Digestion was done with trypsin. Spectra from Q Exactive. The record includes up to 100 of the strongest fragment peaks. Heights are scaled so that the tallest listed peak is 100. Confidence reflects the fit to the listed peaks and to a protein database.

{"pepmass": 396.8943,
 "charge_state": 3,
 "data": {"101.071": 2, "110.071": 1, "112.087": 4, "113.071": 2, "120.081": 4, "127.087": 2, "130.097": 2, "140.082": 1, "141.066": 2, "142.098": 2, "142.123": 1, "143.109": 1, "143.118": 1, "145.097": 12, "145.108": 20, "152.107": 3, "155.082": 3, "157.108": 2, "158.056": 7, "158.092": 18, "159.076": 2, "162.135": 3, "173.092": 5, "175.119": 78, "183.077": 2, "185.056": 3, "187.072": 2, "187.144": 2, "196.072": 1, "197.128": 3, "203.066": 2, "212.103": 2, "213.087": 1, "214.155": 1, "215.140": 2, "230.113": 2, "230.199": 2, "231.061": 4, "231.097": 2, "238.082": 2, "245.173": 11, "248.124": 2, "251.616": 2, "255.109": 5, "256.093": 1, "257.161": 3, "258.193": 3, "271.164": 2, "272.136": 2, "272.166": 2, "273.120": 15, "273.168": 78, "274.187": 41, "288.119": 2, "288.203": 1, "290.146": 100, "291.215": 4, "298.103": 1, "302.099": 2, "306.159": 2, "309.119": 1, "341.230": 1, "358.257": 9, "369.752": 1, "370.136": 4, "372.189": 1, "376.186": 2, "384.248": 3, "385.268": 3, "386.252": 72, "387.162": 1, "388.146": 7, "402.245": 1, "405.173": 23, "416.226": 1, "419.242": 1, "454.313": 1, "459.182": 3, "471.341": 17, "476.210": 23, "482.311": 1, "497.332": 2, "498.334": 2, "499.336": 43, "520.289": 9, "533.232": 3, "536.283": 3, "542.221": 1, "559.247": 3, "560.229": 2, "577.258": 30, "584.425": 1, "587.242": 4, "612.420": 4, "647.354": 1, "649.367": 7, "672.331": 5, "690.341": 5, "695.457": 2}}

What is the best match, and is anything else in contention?
[iTRAQ4plex]-QLLLTADDR
P(correct): 99%

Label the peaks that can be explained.
imm(Q) at 101.07, imm(R-NH3) at 112.09, int TA-CO at 145.10, whole tag at 145.11, int TA-H2O at 155.08, y1-H2O at 157.11, y1-NH3 at 158.09, int AD-CO at 159.08, int TA at 173.09, y1 at 175.12, int AD at 187.07, int LT-CO at 187.14, int LT-H2O at 197.13, int DD-CO at 203.07, int LT at 215.14, int DD at 231.06, a1 at 245.17, y2-H2O at 272.14, y2-NH3 at 273.12, b1 at 273.17, int TAD at 288.12, y2 at 290.15, int ADD at 302.10, a2 at 358.26, b2 at 386.25, y3-H2O at 387.16, y3-NH3 at 388.15, y3 at 405.17, y4-NH3 at 459.18, a3 at 471.34, y4 at 476.21, b3-NH3 at 482.31, b3 at 499.34, y5-H2O at 559.25, y5-NH3 at 560.23, y5 at 577.26, a4 at 584.43, b4 at 612.42, y6-H2O at 672.33, y6 at 690.34, b5-H2O at 695.46

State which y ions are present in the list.
y1, y2, y3, y4, y5 and y6.

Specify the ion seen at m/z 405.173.
The ion observed at m/z 405.173 is y3. It represents the last 3 residues (DDR), charge 1+.